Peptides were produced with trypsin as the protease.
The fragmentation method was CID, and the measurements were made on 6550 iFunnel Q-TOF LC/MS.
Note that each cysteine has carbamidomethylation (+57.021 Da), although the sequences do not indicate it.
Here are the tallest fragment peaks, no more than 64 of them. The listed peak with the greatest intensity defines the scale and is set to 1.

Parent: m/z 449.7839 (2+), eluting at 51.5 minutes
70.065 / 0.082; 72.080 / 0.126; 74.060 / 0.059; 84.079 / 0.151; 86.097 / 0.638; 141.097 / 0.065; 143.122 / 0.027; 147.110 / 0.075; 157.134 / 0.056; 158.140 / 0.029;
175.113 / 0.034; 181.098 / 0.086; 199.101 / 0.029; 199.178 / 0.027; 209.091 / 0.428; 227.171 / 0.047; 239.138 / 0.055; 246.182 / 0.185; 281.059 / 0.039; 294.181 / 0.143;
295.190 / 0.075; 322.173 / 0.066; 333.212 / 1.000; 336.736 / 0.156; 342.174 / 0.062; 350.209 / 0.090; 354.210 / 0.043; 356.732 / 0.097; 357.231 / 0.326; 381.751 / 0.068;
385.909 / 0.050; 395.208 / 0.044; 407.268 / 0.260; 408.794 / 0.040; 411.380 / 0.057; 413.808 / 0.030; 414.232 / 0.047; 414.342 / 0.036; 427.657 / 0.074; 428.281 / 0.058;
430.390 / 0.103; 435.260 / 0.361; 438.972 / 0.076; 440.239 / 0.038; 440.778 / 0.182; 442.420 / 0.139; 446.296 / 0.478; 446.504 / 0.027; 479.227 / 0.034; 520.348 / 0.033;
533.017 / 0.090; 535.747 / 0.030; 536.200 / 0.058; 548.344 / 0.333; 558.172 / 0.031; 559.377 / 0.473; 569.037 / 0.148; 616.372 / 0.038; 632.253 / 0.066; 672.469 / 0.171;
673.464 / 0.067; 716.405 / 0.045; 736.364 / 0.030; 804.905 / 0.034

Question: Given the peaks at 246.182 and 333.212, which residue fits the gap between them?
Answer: The two peaks differ by 87.030; this matches serine (S), residue mass 87.032.

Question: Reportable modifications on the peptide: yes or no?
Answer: None to report.

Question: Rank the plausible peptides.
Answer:
* EPILLSVK [0.99]

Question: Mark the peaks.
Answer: 70.065 imm. P, 72.080 imm. V, 84.079 imm. K-NH3, 86.097 imm. L/I, 147.110 y1, 209.091 b2-H2O, 246.182 y2, 322.173 b3-H2O, 333.212 y3, 336.736 y6 2+, 428.281 y4-H2O, 435.260 b4-H2O, 440.778 prec-H2O 2+, 446.296 y4, 548.344 b5-H2O, 559.377 y5, 672.469 y6

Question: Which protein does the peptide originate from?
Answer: Histone deacetylase HDT1 (L484_003291, W9R3F0, Morus notabilis), residues 40 to 47.

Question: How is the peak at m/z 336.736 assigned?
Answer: What appears at m/z 336.736 is y6 2+, namely the last 6 residues (ILLSVK), charge 2+.

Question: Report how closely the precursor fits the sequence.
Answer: The calculated m/z comes out at 449.7840, for an error of -0.3 ppm.

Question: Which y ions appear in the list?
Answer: y1, y2, y3, y4, y5 and y6.